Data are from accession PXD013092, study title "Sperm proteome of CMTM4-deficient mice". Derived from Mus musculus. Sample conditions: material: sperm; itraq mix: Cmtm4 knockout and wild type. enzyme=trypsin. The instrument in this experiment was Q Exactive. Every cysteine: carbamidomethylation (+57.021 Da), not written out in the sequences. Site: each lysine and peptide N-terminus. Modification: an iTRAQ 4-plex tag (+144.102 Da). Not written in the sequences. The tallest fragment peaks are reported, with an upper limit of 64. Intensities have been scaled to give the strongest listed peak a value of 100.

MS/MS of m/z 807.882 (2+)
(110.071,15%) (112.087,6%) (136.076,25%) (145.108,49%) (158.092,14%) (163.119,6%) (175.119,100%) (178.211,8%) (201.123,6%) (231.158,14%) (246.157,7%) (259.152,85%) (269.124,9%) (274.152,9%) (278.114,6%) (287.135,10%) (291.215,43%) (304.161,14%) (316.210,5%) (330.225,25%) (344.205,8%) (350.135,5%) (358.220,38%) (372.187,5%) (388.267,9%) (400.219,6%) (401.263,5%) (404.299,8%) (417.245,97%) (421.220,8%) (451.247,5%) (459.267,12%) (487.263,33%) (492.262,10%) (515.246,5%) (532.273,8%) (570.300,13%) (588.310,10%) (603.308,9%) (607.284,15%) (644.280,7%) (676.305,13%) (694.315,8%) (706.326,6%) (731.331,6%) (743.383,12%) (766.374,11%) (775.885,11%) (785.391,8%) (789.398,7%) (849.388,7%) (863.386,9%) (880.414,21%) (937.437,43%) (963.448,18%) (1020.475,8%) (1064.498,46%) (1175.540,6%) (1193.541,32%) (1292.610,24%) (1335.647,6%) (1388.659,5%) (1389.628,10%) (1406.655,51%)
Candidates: {"NVETM(+15.99)NYADIER": "secure"}
Molecular formula: C64[13C]3H107N18[15N]O25S
Calculated monoisotopic mass: 1613.7477 Da
Explained intensity: 68%
Cleavages seen: 11 of 11
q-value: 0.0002
Protein match: Dihydrolipoyllysine-residue succinyltransferase component of 2-oxoglutarate dehydrogenase complex, mitochondrial (Dlst, Q9D2G2)
Species: Mus musculus
Measured neutral mass: 1613.749 Da
Order not shown by the fragments: none
Fragment annotation:
112.09: Imm-R-NH3
136.08: Imm-Y
145.11: tag ion
158.09: y1-NH3
175.12: y1
231.16: a1
259.15: b1
278.11: int. NY
287.14: y2-NH3
304.16: y2
330.23: a2
350.14: int. YAD
358.22: b2
400.22: y3-NH3
417.25: y3
459.27: a3
487.26: b3
515.25: y4-NH3
532.27: y4
570.30: b4-H2O
588.31: b4
603.31: y5
766.37: y6
775.89: parent-CH4SO²⁺
785.39: b6-CH4SO
849.39: b6
863.39: y7-NH3
880.41: y7
963.45: y8-CH4SO
1064.50: y9-CH4SO
1193.54: y10-CH4SO
1292.61: y11-CH4SO